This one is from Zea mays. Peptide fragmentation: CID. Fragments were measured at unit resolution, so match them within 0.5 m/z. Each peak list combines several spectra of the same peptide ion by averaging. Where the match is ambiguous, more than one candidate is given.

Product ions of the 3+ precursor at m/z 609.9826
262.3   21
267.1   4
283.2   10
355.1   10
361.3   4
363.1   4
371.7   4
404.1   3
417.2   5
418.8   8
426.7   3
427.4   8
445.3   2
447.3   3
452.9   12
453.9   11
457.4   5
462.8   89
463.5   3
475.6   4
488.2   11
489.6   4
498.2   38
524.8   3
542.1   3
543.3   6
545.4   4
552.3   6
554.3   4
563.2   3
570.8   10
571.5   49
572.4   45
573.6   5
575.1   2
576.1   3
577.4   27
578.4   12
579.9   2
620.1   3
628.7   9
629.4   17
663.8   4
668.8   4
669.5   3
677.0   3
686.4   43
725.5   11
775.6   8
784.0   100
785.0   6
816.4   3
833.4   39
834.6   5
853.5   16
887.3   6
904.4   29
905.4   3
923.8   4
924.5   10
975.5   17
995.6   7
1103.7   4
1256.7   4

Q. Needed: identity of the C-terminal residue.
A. It is arginine (R).

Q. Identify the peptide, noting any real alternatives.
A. (+229.16)-VQNPGQAAM(+15.99)NPNVSR (prob. 99%)

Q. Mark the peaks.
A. y2+ = 262.3, y3+ = 361.3, y7++ = 417.2, b6++ = 427.4, y8++ = 452.9, b7++ = 462.8, y9++ = 488.2, b8++ = 498.2, y10++ = 552.3, b3+ = 571.5, b10++ = 628.7, y6+ = 686.4, b5+ = 725.5, b13++ = 784.0, y7+ = 833.4, b6+ = 853.5, y8+ = 904.4, y8+ isotope = 905.4, b7+ = 924.5, y9+ = 975.5, b8+ = 995.6, y10+ = 1103.7, b10+ = 1256.7